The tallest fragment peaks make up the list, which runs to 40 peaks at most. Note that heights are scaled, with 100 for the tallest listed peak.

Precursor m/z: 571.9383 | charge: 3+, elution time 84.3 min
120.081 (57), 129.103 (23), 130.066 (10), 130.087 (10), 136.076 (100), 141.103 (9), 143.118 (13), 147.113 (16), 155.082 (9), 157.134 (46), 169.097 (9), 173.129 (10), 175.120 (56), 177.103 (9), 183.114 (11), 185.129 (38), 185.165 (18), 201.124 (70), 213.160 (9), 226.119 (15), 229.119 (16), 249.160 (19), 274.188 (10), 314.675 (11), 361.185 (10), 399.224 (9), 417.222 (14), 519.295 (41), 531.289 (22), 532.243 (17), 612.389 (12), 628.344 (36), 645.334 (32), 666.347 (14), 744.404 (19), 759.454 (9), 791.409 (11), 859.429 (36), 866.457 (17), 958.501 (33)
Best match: M[Oxidation]AEDEVEVYIPQFK (weak)
Measured neutral mass: 1712.793 Da
Annotated peaks:
120.081 57 F immonium
129.103 23 y1-H2O
130.066 10 n/a
130.087 10 y1-NH3
136.076 100 Y immonium
141.103 9 n/a
143.118 13 n/a
147.113 16 y1
155.082 9 b2-CH4SO
157.134 46 n/a
169.097 9 n/a
173.129 10 n/a
175.120 56 n/a
177.103 9 n/a
183.114 11 n/a
185.129 38 n/a
185.165 18 n/a
201.124 70 n/a
213.160 9 n/a
226.119 15 n/a
229.119 16 n/a
249.160 19 n/a
274.188 10 n/a
314.675 11 n/a
361.185 10 n/a
399.224 9 n/a
417.222 14 n/a
519.295 41 y4
531.289 22 n/a
532.243 17 n/a
612.389 12 n/a
628.344 36 n/a
645.334 32 n/a
666.347 14 n/a
744.404 19 n/a
759.454 9 n/a
791.409 11 n/a
859.429 36 n/a
866.457 17 n/a
958.501 33 n/a

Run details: In terms of species, the sample is from Homo sapiens. Sample conditions: time: 3 h; method: label-free. The peptides result from digestion with trypsin. Fragmentation mode: HCD.